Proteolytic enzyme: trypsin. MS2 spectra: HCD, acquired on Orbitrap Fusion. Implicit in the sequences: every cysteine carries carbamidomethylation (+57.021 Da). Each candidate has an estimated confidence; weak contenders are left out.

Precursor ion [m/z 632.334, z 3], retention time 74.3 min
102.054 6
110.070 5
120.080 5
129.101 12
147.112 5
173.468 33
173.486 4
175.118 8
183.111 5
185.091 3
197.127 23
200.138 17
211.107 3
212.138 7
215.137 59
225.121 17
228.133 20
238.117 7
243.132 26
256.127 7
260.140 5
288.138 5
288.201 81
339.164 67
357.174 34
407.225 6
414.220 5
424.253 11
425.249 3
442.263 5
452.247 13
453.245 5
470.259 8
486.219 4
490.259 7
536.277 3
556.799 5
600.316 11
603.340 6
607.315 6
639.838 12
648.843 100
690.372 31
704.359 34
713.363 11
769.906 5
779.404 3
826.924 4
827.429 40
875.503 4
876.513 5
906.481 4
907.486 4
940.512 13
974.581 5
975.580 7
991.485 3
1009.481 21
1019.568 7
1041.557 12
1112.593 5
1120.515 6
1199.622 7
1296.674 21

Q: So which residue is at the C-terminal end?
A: Arginine (R).

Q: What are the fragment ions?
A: 102.054 = a1; 110.070 = Imm-H; 175.118 = y1; 185.091 = int. PS; 200.138 = int. LN-CO; 215.137 = a2; 225.121 = b2-H2O; 228.133 = int. LN; 238.117 = int. PSA-H2O; 243.132 = b2; 256.127 = int. PSA; 288.201 = y2; 339.164 = b3-H2O; 357.174 = b3; 414.220 = y7^2; 442.263 = a4; 452.247 = b4-H2O; 470.259 = b4; 490.259 = y4; 556.799 = y10^2; 600.316 = y11^2; 603.340 = y5; 607.315 = int. PSATLH; 639.838 = y12-H2O^2; 648.843 = y12^2; 690.372 = y6; 704.359 = y13-H2O^2; 713.363 = y13^2; 769.906 = y14^2; 826.924 = y15^2; 827.429 = y7; 940.512 = y8; 1041.557 = y9; 1112.593 = y10; 1199.622 = y11; 1296.674 = y12

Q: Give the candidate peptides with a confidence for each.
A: ELNLEPSATLHSLSDLR (high)

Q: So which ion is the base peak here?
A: The peak at m/z 648.843 is assigned to y12^2, which represents the last 12 residues (PSATLHSLSDLR), charge 2+.

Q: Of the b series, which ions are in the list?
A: b2, b3 and b4.

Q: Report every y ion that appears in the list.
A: y1, y2, y4, y5, y6, y7, y8, y9, y10, y11, y12, y13, y14 and y15.